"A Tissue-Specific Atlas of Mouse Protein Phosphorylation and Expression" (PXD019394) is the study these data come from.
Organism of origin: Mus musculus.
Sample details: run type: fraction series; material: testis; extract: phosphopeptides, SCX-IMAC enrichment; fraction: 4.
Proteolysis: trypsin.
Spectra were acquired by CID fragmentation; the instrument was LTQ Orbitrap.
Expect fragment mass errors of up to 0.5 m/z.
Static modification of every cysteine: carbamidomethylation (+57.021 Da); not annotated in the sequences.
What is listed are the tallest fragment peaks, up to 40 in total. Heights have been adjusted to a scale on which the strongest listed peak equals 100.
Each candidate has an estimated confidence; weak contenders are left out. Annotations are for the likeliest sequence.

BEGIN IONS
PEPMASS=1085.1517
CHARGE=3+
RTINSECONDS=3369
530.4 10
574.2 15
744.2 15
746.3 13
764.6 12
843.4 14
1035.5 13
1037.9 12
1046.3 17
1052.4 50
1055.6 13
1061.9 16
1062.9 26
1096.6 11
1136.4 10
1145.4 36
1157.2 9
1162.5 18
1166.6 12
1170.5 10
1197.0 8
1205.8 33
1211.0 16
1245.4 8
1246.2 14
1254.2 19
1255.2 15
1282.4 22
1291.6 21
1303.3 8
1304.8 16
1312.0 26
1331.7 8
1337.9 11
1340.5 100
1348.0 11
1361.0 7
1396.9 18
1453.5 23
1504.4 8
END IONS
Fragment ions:
  530.4 y4
  744.2 y6
  843.4 y7
  1061.9 y18++
  1145.4 y19++
  1211.0 y20++
  1312.0 y22++
  1340.5 y23++
  1396.9 y24++
  1453.5 y25++
  574.2 b5
  746.3 b7
  1062.9 b18++
  1170.5 b20++
  1205.8 b21++
  1304.8 b23++
  1096.6 y19-H3PO4++
  1136.4 y19-H2O++
  1291.6 y23-H3PO4++
  1348.0 y24-H3PO4++
  1157.2 b21-H3PO4++
  1197.0 b21-H2O++
  764.6 y13++ or b14-H3PO4++
  1245.4 b12-H3PO4 or y21-H2O++
  1052.4 precursor-H3PO4+++
Peptide: VTFLIGDSMS(ph)PDS(ph)DTELRSQAVVDQINR (prob. 0.55); else VTFLIGDSMS(ph)PDSDTELRS(ph)QAVVDQINR (prob. 0.25); else VTFLIGDSMS(ph)PDSDT(ph)ELRSQAVVDQINR (prob. 0.15)
Same sequence; the site is what is uncertain.
Protein's organism: Mus musculus
Precursor neutral mass: 3252.433 Da